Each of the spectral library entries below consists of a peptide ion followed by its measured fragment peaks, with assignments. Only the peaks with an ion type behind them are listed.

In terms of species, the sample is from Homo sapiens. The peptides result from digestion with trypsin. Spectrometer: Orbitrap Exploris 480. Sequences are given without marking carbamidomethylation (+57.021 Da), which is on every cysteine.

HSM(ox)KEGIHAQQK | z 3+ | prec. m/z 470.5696
[101.071, 85] <Q immonium>; [102.055, 62] <E immonium>; [110.072, 1000] <H immonium>;
[129.103, 847] <y1-H2O+>; [130.087, 184] <y1-NH3+>; [147.113, 232] <y1+>;
[225.099, 141] <b2+>; [258.145, 85] <y2-NH3+>; [306.169, 168] <y5++>;
[354.195, 66] <y6-NH3++>; [449.239, 201] <precursor-CH4SO+++>; [464.569, 79] <precursor-H2O+++>;
[465.227, 58] <int HAQQ>; [474.273, 120] <y4+>; [568.274, 53] <b10++>;
[611.333, 125] <y5+>; [781.443, 77] <y7+>
Assignment confidence: 0.99